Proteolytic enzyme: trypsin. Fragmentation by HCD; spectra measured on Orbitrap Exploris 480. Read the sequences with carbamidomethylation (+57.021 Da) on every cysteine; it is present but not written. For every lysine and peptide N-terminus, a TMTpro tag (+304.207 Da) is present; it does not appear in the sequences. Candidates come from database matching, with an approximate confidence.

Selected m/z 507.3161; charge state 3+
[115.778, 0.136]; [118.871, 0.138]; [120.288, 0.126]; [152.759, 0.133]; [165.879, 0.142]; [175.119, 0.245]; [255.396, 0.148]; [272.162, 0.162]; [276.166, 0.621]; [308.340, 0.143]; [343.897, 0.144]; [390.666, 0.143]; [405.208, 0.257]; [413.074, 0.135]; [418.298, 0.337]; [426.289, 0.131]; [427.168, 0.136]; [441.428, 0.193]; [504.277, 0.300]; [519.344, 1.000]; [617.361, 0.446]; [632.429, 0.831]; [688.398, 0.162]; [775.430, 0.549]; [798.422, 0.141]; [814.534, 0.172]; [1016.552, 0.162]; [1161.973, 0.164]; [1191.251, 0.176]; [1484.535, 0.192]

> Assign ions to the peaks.
175.12 y1 +R | 276.17 y2 +T | 405.21 y3 +E | 504.28 y4 +V | 617.36 y5 +L | 688.40 y6 +A | 775.43 y7 +S | 418.30 b1 +I | 519.34 b2 +T | 632.43 b3 +L | 814.53 b5-18 | 272.16 internal LSA

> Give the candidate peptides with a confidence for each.
ITLLSALVETR
Certainty: almost certain, 99%